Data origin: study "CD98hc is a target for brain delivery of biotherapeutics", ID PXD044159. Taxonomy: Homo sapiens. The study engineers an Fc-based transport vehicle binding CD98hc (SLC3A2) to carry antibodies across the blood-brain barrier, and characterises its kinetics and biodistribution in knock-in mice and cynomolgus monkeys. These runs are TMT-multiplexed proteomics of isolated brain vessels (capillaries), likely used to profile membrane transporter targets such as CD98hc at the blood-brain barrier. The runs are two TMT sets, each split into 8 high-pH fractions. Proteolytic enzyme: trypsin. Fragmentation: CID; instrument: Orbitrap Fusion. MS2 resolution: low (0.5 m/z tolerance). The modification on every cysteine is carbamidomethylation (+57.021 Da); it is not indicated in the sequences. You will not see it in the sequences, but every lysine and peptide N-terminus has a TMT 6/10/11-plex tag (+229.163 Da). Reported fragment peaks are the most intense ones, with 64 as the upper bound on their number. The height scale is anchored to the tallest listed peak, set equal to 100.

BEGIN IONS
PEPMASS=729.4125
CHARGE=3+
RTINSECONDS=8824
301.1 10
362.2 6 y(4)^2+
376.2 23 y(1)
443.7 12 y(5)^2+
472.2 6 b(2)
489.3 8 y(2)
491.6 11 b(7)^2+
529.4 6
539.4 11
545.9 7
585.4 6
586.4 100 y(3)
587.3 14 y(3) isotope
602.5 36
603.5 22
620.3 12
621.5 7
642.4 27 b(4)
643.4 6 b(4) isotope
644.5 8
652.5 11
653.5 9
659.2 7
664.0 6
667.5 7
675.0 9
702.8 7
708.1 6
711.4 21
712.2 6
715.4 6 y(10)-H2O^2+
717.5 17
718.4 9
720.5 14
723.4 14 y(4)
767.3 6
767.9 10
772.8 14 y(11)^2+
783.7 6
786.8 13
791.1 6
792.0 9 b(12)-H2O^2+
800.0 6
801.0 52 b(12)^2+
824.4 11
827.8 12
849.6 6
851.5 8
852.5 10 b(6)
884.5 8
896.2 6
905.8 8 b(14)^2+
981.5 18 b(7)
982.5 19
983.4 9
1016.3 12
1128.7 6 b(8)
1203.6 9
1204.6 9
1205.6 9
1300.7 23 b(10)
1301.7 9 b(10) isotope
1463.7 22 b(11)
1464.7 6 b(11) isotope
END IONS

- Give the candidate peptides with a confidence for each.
    LEAVPLEFGDYHPLK	very strong, 99%